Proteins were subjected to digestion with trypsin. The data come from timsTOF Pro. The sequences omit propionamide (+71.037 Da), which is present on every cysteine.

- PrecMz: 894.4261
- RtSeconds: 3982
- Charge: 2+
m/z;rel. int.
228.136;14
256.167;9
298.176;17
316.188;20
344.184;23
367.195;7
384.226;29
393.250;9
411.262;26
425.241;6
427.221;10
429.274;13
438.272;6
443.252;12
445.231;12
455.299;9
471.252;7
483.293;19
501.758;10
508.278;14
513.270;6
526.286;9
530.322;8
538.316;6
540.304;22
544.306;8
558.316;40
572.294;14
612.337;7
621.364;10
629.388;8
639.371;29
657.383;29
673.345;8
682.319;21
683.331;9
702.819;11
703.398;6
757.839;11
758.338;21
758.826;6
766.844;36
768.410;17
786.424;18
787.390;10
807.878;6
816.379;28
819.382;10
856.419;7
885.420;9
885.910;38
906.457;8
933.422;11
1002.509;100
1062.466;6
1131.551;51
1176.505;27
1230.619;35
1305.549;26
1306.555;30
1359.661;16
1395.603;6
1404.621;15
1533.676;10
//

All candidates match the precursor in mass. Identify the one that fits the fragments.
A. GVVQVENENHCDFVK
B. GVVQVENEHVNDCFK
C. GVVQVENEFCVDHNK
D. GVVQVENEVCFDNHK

Choose A, GVVQVENENHCDFVK.

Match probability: 0.99
Annotated peaks:
393.250: y3
508.278: y4
682.319: y5
819.382: y6
933.422: y7
1062.466: y8
1176.505: y9
1305.549: y10
1404.621: y11
702.819: y11^2
766.844: y12^2
816.379: y13^2
256.167: b3
384.226: b4
483.293: b5
612.337: b6
1395.603: b12
757.839: y12-18^2
758.338: y12-17^2
807.878: y13-17^2
367.195: b4-17
455.299: a5
885.420: precursor-18^2
885.910: precursor-17^2
1306.555: y10 M+1